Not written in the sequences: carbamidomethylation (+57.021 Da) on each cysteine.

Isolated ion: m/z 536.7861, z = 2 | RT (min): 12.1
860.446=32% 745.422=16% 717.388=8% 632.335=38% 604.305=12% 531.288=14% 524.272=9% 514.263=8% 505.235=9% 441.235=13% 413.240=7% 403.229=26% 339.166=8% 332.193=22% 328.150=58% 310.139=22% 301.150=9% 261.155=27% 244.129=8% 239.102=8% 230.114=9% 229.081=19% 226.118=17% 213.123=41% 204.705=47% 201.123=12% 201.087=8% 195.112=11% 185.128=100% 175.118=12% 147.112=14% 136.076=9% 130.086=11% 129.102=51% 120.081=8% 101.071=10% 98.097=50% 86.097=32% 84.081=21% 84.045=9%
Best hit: (+26.02)-VSDLTQAANK, probability 90%
PTMs: an acetaldehyde adduct on the N-terminus | Calculated mass: 1071.5560 Da | Precursor mass error: +1.5 ppm | Explained intensity: 79% | Bonds covered: 8 of 9 | Protein match: Desmin (Des, P31001) | Organism: Mus musculus | Neutral mass: 1071.558 Da | Residues whose order the peaks leave open: V1-S2
Peaks accounted for:
m/z 147.112: y1
m/z 261.155: y2
m/z 332.193: y3
m/z 403.229: y4
m/z 531.288: y5
m/z 632.335: y6
m/z 745.422: y7
m/z 860.446: y8
m/z 213.123: b2
m/z 328.150: b3
m/z 441.235: b4
m/z 129.102: y1-H2O
m/z 130.086: y1-NH3
m/z 244.129: y2-NH3
m/z 514.263: y5-NH3
m/z 195.112: b2-H2O
m/z 310.139: b3-H2O
m/z 524.272: b5-H2O
m/z 98.097: a1
m/z 185.128: a2
m/z 413.240: a4
m/z 230.114: TQ internal
m/z 301.150: TQA internal
m/z 84.045: imm. Q-NH3
m/z 84.081: imm. K-NH3
m/z 86.097: imm. L/I
m/z 101.071: imm. Q

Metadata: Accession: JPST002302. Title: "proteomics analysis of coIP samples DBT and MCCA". In terms of species, the sample is from Mus musculus. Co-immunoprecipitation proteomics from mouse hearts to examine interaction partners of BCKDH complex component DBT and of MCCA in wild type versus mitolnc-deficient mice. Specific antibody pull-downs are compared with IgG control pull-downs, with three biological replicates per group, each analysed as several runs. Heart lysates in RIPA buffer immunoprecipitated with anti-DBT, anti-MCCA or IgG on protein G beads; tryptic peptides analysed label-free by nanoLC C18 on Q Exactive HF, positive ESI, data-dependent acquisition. Protein digestion was performed with trypsin. Fragmentation was carried out by HCD.